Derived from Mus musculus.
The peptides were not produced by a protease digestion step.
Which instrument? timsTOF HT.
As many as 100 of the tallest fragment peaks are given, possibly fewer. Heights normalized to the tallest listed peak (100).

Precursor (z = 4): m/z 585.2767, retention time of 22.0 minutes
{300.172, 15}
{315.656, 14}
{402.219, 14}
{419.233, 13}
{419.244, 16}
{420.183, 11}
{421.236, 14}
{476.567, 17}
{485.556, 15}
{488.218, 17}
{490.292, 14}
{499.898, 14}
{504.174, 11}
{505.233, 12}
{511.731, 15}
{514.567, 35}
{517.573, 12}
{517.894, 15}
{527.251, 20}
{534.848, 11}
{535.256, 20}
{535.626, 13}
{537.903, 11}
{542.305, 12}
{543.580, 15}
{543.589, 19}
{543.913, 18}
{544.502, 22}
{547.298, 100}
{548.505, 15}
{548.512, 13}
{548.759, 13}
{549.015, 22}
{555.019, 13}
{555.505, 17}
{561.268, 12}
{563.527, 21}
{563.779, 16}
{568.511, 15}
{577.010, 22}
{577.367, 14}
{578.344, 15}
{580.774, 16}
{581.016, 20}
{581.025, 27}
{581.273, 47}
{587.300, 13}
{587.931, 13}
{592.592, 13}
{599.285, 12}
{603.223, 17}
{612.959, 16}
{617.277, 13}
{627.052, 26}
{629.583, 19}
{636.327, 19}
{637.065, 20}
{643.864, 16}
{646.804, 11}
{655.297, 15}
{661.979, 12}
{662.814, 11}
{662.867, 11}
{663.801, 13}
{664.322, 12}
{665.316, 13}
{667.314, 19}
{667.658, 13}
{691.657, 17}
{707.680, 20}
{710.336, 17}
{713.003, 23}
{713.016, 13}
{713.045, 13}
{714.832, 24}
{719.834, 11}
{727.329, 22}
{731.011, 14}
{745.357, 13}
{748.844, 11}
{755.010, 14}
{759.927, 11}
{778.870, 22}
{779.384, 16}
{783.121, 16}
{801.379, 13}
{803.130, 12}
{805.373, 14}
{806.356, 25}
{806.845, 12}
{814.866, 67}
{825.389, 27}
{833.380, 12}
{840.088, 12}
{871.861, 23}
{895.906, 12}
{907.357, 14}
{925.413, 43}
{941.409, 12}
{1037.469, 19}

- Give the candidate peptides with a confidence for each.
  SNHRYNIERMPDDYGAPRF - very strong

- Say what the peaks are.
  419.24 y3
505.23 b12^3+
543.58 b13^3+
543.91 b13^3+ isotope
547.30 y5
580.77 prec-18^4+
581.02 prec-17^4+
581.03 prec-18^4+ isotope
581.27 prec-18^4+ 2nd isotope
662.81 y11^2+
667.31 y16^3+
713.00 y17^3+
727.33 y12^2+
748.84 b12-17^2+
806.36 b13-17^2+
814.87 b13^2+
825.39 y7
1037.47 y9

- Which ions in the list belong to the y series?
  y3, y5, y7, y9, y11, y12, y16 and y17.

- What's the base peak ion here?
  m/z 547.298 = y5; the last 5 residues (GAPRF), charge 1+.

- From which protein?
  rRNA-processing protein FCF1 homolog (Fcf1, Q9CTH6), residues 180 to 198.

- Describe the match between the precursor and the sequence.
  Referenced to the computed m/z of 585.2750, the error is +2.9 ppm.